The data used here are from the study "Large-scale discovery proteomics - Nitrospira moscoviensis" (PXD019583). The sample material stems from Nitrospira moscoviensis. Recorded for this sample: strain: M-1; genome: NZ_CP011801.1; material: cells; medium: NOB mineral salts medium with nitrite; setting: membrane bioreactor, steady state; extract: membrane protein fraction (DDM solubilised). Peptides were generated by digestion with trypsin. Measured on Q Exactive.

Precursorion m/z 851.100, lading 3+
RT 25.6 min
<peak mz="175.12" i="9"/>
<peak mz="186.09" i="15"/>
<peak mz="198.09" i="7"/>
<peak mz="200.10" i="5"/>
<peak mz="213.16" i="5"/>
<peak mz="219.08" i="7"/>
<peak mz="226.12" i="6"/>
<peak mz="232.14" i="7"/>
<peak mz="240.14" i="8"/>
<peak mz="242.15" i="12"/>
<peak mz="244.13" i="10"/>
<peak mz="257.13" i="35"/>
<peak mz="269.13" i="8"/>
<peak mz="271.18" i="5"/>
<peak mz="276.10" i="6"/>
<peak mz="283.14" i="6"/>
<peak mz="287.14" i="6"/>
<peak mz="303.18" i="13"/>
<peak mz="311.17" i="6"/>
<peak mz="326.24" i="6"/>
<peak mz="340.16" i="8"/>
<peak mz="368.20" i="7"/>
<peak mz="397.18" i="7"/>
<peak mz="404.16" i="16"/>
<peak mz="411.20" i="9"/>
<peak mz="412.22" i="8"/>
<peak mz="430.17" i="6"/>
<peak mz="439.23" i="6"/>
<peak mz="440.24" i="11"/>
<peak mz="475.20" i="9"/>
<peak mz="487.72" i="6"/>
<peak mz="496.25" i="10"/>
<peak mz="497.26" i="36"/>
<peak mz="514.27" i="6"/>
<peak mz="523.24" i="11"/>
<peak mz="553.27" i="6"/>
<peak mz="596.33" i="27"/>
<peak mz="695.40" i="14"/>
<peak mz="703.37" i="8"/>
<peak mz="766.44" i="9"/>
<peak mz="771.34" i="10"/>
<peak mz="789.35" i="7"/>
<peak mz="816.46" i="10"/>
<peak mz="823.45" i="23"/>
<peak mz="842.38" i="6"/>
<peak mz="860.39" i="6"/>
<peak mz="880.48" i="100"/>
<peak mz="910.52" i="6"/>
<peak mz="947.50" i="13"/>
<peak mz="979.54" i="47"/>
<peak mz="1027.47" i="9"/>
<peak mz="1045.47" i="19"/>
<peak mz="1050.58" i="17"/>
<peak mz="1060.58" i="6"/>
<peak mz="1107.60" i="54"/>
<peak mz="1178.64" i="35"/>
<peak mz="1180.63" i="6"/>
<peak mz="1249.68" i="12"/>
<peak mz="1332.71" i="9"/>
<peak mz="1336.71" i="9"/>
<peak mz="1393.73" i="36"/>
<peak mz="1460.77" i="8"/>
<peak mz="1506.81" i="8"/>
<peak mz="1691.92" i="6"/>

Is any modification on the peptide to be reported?
Yes, modified as follows: oxidation on M4.

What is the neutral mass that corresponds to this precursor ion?
Neutral mass: 2550.278 Da; formula: (m/z − 1.00728) × 3.

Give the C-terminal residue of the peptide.
Arginine, R.

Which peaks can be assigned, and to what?
175.12	y1
232.14	y2
303.18	y3
440.24	y4
497.26	y5
596.33	y6
695.40	y7
766.44	y8
823.45	y9
880.48	y10
979.54	y11
1050.58	y12
1107.60	y13
1178.64	y14
1249.68	y15
1336.71	y16
1393.73	y17
1506.81	y18
257.13	b3
404.16	b4
475.20	b5
789.35	b9
860.39	b10
1045.47	b13
340.16	b4-CH4SO
411.20	b5-CH4SO
771.34	b9-H2O
842.38	b10-H2O
1027.47	b13-H2O
186.09	int(GQ)
200.10	int(AAG)
219.08	int(M(+15.99)A)
242.15	int(GAI)
276.10	int(QM(+15.99))
287.14	int(AGGT)

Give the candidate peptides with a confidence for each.
AGQM(+15.99)AGGTVAGGAIGSAAGAVGGAVVGHAGR
Probability: 99%

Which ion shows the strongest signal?
That peak, m/z 880.48, is y10: the last 10 residues (GGAVVGHAGR), charge 1+.

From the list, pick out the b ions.
b3, b4, b5, b9, b10 and b13.

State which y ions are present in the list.
y1, y2, y3, y4, y5, y6, y7, y8, y9, y10, y11, y12, y13, y14, y15, y16, y17 and y18.

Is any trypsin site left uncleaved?
There are none.